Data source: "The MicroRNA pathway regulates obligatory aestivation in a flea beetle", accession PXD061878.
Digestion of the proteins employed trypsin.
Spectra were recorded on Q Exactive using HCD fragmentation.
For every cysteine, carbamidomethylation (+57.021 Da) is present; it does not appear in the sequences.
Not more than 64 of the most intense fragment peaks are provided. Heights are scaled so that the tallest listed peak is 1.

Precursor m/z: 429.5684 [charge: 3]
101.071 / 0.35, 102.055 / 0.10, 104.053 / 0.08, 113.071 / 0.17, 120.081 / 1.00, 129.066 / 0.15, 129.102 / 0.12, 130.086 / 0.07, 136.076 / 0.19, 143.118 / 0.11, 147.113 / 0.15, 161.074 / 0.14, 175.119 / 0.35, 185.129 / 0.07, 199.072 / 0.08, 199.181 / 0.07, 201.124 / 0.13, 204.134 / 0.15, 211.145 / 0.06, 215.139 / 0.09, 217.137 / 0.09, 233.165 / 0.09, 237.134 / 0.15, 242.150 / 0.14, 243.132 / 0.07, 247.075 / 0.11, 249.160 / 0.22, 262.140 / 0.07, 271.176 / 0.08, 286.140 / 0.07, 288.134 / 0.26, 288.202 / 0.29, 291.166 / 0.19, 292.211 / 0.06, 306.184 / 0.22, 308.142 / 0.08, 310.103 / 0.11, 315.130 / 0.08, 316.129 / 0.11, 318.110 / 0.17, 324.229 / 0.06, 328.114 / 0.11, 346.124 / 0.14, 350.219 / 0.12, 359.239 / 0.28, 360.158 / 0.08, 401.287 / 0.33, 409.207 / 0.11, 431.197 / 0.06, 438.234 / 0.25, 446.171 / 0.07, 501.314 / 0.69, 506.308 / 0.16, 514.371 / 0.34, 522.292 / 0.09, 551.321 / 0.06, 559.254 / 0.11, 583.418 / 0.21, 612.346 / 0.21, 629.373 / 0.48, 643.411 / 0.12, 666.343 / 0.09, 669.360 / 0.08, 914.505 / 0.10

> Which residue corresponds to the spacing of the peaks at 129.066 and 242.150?
The peaks are 113.084 apart, matching leucine or isoleucine (L/I) with residue mass 113.084.

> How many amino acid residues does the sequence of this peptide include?
A total of 13 residues.

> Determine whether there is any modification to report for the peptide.
No, none.

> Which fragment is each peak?
y_1 +R: 175.12
y_2 +L: 288.20
y_3 +A: 359.24
y_5 +AA: 501.31
y_6 +Q: 629.37
y_9 +DAV: 914.51
b_2 +GA: 129.07
b_3 +I: 242.15
b_6 +MDA: 559.25
y_2-NH3: 271.18
y_6-NH3: 612.35
a_2: 101.07
internal-DAV: 286.14
internal-MDA: 318.11
internal-IMD: 360.16
internal-AIMD: 431.20
Imm-M: 104.05

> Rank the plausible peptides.
GAIMDAVQAAALR
Confidence: firm, 99%
Probable second peptide in the scan: VHLVGIDIFSGK (3+), giving y_1 147.11, y_2 204.13, b_2 237.13, y_3 291.17, b_3 350.22, y_4 438.23, b_5 506.31, y_5 551.32, y_6 666.34